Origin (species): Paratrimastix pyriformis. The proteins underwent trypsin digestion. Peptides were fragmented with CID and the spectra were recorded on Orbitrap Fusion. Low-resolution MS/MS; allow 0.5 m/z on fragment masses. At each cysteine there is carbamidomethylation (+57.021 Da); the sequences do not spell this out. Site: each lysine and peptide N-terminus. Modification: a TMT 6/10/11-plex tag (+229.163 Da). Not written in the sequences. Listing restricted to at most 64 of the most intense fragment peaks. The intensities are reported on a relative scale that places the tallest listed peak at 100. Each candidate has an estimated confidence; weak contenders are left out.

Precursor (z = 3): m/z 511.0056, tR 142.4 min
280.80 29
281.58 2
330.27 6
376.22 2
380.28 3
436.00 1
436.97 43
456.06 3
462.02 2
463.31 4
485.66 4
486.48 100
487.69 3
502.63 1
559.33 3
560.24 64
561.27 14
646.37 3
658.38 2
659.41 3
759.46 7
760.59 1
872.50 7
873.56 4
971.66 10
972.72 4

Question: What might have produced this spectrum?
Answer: FVVALIVPSK
Reliability: almost certain

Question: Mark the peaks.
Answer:
280.80: y3++
330.27: y4++
376.22: y1
380.28: b5++
436.97: b6++
463.31: y2
486.48: b7++
560.24: y3
561.27: y3 isotope
646.37: b4
659.41: y4
759.46: b5
760.59: b5 isotope
872.50: b6
873.56: b6 isotope
971.66: b7
972.72: b7 isotope

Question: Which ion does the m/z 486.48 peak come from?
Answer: The peak at m/z 486.48 comes from b7++, that is, the first 7 residues (FVVALIV), charge 2+.

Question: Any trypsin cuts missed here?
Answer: Missed sites: 0.

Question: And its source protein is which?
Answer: Long chain acyl-CoA synthetase 7 (PAPYR_5786, A0ABQ8UL13), residues 584 to 593.

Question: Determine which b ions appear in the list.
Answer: b4, b5, b6 and b7.